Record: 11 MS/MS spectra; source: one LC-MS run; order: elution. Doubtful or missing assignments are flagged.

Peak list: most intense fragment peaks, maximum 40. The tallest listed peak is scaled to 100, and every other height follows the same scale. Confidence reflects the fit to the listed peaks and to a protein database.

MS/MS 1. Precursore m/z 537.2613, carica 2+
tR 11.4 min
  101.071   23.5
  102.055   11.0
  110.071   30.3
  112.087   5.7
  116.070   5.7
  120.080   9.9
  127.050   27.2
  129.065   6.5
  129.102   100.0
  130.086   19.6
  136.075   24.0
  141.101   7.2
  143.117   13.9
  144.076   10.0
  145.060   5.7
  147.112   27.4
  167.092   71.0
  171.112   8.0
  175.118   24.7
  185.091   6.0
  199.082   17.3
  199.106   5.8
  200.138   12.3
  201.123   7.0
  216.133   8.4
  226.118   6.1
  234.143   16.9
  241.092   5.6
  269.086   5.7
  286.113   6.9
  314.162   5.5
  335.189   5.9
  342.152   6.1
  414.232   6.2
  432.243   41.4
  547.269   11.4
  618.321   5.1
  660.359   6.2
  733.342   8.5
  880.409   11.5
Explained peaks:
| m/z | ion |
|---|---|
| 147.11 | y1 +K |
| 234.14 | y2 +S |
| 335.19 | y3 +T |
| 432.24 | y4 +P |
| 547.27 | y5 +D |
| 660.36 | y6 +L |
| 286.11 | b2 +[Carbamidomethyl]-NN |
| 129.10 | y1-18 |
| 130.09 | y1-17 |
| 216.13 | y2-18 |
| 414.23 | y4-18 |
| 269.09 | b2-17 |
| 144.08 | a1 |
| 101.07 | imm Q |
Peptide call: [Carbamidomethyl]-NNQLDPTSK
How sure: more likely than not, 75%
Competing matches: anything else, less likely, 25%

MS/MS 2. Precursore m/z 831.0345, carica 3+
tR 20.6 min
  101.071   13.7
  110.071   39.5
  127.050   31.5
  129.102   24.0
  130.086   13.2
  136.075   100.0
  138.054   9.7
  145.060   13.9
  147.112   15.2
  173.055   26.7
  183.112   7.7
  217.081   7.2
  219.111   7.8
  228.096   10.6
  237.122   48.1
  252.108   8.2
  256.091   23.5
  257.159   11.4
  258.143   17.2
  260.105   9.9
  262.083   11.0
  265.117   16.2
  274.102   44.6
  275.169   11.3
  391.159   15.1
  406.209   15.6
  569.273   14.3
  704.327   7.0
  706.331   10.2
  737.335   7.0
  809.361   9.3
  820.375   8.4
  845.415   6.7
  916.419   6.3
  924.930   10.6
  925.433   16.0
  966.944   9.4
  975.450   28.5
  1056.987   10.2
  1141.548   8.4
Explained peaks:
| m/z | ion |
|---|---|
| 147.11 | y1 +K |
| 275.17 | y2 +Q |
| 129.10 | y1-18 |
| 130.09 | y1-17 |
| 257.16 | y2-18 |
| 258.14 | y2-17 |
| 1056.99 | y19-18^2+ |
| 101.07 | imm Q |
| 136.08 | imm Y |
Peptide call: LC[Carbamidomethyl]SLLDSEDYNTC[Carbamidomethyl]EGAFGALQK
How sure: less likely, 15%
Competing matches: DELM[Oxidation]AAVRDNN[Deamidated]MAPYYEALC[Carbamidomethyl]K, less likely, 5%; DELM[Oxidation]AAVRDN[Deamidated]NMAPYYEALC[Carbamidomethyl]K, less likely, 5%; anything else, more likely than not, 75%

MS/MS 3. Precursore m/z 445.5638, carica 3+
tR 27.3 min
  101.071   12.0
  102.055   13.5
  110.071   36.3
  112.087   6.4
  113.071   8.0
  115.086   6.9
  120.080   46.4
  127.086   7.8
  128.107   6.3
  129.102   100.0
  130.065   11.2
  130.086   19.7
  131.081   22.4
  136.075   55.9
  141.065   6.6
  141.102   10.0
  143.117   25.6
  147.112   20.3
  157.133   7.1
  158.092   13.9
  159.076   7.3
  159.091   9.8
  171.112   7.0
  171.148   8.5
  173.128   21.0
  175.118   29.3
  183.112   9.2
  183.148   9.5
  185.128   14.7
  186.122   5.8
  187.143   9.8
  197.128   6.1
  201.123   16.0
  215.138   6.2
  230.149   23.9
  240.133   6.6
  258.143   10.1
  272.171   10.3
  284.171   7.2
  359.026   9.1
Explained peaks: nothing assigned
Peptide call: no peptide assigned

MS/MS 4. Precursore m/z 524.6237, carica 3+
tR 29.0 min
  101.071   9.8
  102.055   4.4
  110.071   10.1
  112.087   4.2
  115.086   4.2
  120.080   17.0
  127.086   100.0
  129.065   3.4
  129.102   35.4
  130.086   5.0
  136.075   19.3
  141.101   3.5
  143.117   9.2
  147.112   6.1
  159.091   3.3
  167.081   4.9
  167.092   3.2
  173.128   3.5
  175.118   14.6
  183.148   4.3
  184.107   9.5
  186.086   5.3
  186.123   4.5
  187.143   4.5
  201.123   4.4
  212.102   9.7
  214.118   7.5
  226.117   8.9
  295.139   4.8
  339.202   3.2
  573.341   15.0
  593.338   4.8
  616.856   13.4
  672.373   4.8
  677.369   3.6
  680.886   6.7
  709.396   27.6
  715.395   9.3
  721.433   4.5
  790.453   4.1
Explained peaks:
| m/z | ion |
|---|---|
| 147.11 | y1 +K |
| 677.37 | y5 |
| 790.45 | y6 +L |
| 129.10 | y1-18 |
| 130.09 | y1-17 |
| 101.07 | imm Q |
| 112.09 | imm R-17 |
Peptide call: N[Deamidated]QLSPQLLRC[Carbamidomethyl]LTK
How sure: about even, 40%
Competing matches: NQ[Deamidated]LSPQLLRC[Carbamidomethyl]LTK, less likely, 5%; anything else, about even, 55%

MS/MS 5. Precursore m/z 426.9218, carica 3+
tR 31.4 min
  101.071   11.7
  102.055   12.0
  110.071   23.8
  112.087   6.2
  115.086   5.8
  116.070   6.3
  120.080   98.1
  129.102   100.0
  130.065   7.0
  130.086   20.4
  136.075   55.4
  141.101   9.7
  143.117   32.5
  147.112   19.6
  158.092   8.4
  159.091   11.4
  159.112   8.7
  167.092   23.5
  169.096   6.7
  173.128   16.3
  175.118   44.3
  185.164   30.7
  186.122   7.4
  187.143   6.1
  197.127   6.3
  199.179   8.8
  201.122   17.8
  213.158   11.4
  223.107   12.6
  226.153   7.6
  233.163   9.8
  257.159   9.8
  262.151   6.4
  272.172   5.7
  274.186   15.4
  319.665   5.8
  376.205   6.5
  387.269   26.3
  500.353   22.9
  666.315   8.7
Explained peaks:
| m/z | ion |
|---|---|
| 175.12 | y1 +R |
| 274.19 | y2 +V |
| 387.27 | y3 +I |
| 500.35 | y4 +L |
| 666.32 | b5 |
| 158.09 | y1-17 |
| 257.16 | y2-17 |
| 167.09 | a1 |
| 110.07 | imm H |
| 112.09 | imm R-17 |
Peptide call: [Carbamidomethyl]-HKDIDILIVR
How sure: about even, 50%
Competing matches: H[Carbamidomethyl]KDIDILIVR, less likely, 10%; HKDID[Carbamidomethyl]ILIVR, less likely, 5%; anything else, less likely, 35%

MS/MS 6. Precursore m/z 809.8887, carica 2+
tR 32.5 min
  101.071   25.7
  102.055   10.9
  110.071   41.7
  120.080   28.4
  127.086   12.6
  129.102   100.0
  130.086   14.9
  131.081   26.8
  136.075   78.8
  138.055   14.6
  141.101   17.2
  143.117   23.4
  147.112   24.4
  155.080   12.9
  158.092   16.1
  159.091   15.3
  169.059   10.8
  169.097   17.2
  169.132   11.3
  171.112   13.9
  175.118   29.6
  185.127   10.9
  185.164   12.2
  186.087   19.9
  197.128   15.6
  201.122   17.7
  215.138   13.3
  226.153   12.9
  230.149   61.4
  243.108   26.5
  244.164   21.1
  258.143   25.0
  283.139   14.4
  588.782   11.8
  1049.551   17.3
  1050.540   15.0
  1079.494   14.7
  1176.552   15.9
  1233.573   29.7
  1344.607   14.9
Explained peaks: nothing assigned
Peptide call: not identified

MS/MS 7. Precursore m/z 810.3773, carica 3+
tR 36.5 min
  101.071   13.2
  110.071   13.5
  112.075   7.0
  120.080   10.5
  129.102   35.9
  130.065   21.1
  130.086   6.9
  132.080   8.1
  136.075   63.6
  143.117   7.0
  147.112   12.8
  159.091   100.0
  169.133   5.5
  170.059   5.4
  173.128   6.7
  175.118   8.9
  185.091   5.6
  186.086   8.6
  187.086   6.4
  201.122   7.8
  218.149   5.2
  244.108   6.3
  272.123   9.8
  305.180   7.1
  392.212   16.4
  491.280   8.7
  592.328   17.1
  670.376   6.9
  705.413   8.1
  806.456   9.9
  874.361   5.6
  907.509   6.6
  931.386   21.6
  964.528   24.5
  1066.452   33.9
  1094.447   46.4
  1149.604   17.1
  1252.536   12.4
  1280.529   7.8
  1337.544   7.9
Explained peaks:
| m/z | ion |
|---|---|
| 147.11 | y1 +K |
| 218.15 | y2 +A |
| 305.18 | y3 +S |
| 392.21 | y4 +S |
| 491.28 | y5 +V |
| 592.33 | y6 +T |
| 705.41 | y7 +L |
| 806.46 | y8 +T |
| 907.51 | y9 +T |
| 964.53 | y10 +G |
| 1149.60 | y12 +GQ |
| 129.10 | y1-18 |
| 130.09 | y1-17 |
| 201.12 | y2-17 |
| 186.09 | GQ internal |
| 244.11 | WG internal |
| 101.07 | imm Q |
| 136.08 | imm Y |
| 159.09 | imm W |
Peptide call: VDYGTNYDYWGQGTTLTVSSAK selected as M+3
How sure: highly likely, 95%
Competing matches: -
Order taken from the database: V1-W10, G11-Q12

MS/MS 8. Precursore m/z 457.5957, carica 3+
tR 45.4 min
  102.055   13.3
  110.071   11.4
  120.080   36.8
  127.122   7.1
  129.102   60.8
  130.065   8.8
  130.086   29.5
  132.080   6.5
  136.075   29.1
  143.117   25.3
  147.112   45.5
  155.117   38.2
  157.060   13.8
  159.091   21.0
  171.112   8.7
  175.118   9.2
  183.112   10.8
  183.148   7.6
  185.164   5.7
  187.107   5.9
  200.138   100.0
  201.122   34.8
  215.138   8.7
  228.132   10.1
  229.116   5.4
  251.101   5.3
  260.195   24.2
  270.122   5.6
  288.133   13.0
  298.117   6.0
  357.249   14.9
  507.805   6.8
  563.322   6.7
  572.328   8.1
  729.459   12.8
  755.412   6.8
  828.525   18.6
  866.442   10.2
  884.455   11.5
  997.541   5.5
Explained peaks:
| m/z | ion |
|---|---|
| 147.11 | y1 +K |
| 260.20 | y2 +L |
| 729.46 | y6 |
| 828.53 | y7 +V |
| 507.81 | y8^2+ +W |
| 572.33 | y9^2+ +E |
| 228.13 | b2 +[Carbamidomethyl]-GL |
| 129.10 | y1-18 |
| 130.09 | y1-17 |
| 563.32 | y9-18^2+ |
| 200.14 | a2 |
| 102.06 | imm E |
| 159.09 | imm W |
Peptide call: [Carbamidomethyl]-GLEWVAEIRLK
How sure: more likely than not, 65%
Competing matches: anything else, less likely, 35%

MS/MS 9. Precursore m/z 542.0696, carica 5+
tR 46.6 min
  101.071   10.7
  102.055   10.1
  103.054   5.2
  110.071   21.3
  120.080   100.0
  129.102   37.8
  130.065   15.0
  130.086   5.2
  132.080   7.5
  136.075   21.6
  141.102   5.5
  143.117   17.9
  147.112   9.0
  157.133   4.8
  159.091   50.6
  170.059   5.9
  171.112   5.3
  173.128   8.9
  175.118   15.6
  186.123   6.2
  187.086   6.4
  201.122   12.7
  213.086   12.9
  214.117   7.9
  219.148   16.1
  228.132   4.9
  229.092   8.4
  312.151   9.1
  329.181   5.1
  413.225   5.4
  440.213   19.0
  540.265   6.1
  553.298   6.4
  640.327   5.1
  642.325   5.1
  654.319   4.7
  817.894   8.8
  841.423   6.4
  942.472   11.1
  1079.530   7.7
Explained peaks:
| m/z | ion |
|---|---|
| 175.12 | y1 +R |
| 413.23 | y3 +TH |
| 642.33 | y5 +TQ |
| 841.42 | y7 +AQ |
| 942.47 | y8 +T |
| 1079.53 | y9 +H |
| 540.27 | y9^2+ |
| 654.32 | y11^2+ +EV |
| 817.89 | y14^2+ +NNV |
| 213.09 | b2 +PD |
| 312.15 | b3 +V |
| 440.21 | b4 +Q |
| 553.30 | b5 +I |
| 640.33 | b6 +S |
| 173.13 | IS-28 internal |
| 186.12 | VN-28 internal |
| 201.12 | IS internal |
| 214.12 | VN internal |
| 228.13 | VQ internal |
| 229.09 | NN internal |
| 329.18 | QIS internal |
| 101.07 | imm Q |
| 102.06 | imm E |
| 110.07 | imm H |
| 120.08 | imm F |
| 159.09 | imm W |
Peptide call: PDVQISWFVNNVEVHTAQTQTHR
How sure: almost certain, 99%
Competing matches: -
Order taken from the database: P1-D2, W7-V9, N10-V12, E13-V14, A17-Q18, T19-Q20, T21-H22

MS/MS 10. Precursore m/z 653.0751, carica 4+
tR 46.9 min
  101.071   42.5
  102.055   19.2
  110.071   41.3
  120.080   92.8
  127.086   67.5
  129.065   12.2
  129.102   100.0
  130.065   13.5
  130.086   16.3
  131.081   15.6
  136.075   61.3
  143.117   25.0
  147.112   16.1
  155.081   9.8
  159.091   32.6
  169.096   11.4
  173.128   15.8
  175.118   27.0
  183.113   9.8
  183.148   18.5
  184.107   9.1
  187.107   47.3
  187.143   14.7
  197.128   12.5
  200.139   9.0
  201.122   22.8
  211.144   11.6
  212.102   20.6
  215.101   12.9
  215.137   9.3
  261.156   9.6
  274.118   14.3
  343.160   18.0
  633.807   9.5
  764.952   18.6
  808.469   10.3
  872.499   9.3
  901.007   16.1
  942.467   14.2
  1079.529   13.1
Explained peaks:
| m/z | ion |
|---|---|
| 175.12 | y1 +R |
| 942.47 | y8 |
| 1079.53 | y9 +H |
| 215.10 | b2 +DV |
| 343.16 | b3 +Q |
| 187.11 | a2 |
| 101.07 | imm Q |
| 102.06 | imm E |
| 110.07 | imm H |
| 120.08 | imm F |
| 159.09 | imm W |
Peptide call: DVQISWFVNNVEVHTAQTQTHR
How sure: about even, 60%
Competing matches: anything else, about even, 40%

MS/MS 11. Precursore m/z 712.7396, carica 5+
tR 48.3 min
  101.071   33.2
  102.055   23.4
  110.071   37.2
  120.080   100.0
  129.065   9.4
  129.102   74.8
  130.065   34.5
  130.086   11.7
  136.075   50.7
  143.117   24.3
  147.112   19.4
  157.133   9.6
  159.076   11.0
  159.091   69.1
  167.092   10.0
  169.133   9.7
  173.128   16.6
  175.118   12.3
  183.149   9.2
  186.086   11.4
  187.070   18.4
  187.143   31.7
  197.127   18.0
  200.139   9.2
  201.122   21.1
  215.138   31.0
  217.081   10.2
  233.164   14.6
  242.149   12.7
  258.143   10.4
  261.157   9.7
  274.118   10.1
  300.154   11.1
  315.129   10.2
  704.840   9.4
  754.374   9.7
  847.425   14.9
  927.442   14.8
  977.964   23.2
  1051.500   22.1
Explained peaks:
| m/z | ion |
|---|---|
| 147.11 | y1 +K |
| 704.84 | y11^2+ |
| 754.37 | y12^2+ +V |
| 847.43 | y14^2+ +SV |
| 927.44 | y15^2+ +C[Carbamidomethyl] |
| 977.96 | y16^2+ +T |
| 1051.50 | y17^2+ +F |
| 215.14 | b2 +LT |
| 129.10 | y1-18 |
| 130.09 | y1-17 |
| 258.14 | y2-17 |
| 197.13 | b2-18 |
| 187.14 | a2 |
| 159.08 | GE-28 internal |
| 173.13 | TV-28 internal |
| 186.09 | QG internal |
| 187.07 | GE internal |
| 201.12 | TV internal |
| 217.08 | DT internal |
| 233.16 | IF-28 internal |
| 242.15 | LQ internal |
| 261.16 | IF internal |
| 274.12 | SW internal |
| 300.15 | GEI internal |
| 315.13 | QGE internal |
| 101.07 | imm Q |
| 102.06 | imm E |
| 110.07 | imm H |
| 120.08 | imm F |
| 159.09 | imm W |
Peptide call: LTVDTDSWLQGEIFTC[Carbamidomethyl]SVVHEALHNHH[Carbamidomethyl]TQK
How sure: less likely, 10%
Competing matches: LTVDTDSWLQGEIFTC[Carbamidomethyl]SVVHEALHNH[Carbamidomethyl]HTQK, less likely, 10%; LTVDTDSWLQGEIFTC[Carbamidomethyl]SVVHEALH[Carbamidomethyl]NHHTQK, less likely, 10%; LTVDTDSWLQGEIFTC[Carbamidomethyl]SVVH[Carbamidomethyl]EALHNHHTQK, less likely, 5%; anything else, more likely than not, 65%

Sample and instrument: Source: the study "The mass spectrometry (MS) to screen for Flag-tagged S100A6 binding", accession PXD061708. Sample organism: Homo sapiens. HEK-293T lysates (NP-40 buffer) immunoprecipitated with anti-Flag and protein A/G magnetic beads; eluate run on 15% SDS-PAGE, Coomassie-stained band excised, in-gel digested, LC-MS/MS on Q Exactive. The sample: strain: HEK-293T; material: cell lysate; treatment: anti-Flag pull-down of Flag-S100A6; genotype: overexpression of Flag-S100A6; extract: anti-Flag immunoprecipitate, SDS-PAGE gel band. The peptides result from digestion with trypsin. Recorded with HCD fragmentation (instrument: Q Exactive).